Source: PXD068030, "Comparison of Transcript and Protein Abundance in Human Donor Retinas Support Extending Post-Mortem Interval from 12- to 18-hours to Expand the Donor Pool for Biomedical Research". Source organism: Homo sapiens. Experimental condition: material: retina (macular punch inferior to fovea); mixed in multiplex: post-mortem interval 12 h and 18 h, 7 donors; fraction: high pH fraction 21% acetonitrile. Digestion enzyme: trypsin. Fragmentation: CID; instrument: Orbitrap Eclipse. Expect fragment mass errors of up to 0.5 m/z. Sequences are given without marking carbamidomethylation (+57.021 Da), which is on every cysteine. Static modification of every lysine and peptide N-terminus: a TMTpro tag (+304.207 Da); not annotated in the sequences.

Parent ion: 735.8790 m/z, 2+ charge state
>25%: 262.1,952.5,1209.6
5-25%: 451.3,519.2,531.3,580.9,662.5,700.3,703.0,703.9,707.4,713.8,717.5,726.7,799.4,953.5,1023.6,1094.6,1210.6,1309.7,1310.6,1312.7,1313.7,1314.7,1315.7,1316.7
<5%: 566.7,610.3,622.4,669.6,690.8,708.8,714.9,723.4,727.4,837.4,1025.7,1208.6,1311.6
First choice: GFTLNDAAN(+0.98)SR
Assignment confidence: firm
Modifications: deamidation on N9 | Theoretical neutral mass: 1469.7435 Da | Precursor mass error: -0.0 ppm | Intensity explained: 54% | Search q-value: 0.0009 | Source protein: Leucine-rich PPR motif-containing protein, mitochondrial (LRPPRC, P42704) | Protein positions: 1099-1109
Peak annotations:
262.1 y(2)
519.2 y(5)
610.3 b(3)
723.4 b(4)
837.4 b(5)
952.5 b(6)
1023.6 b(7)
1094.6 b(8)
1209.6 b(9)
953.5 b(6) iso1
1210.6 b(9) iso1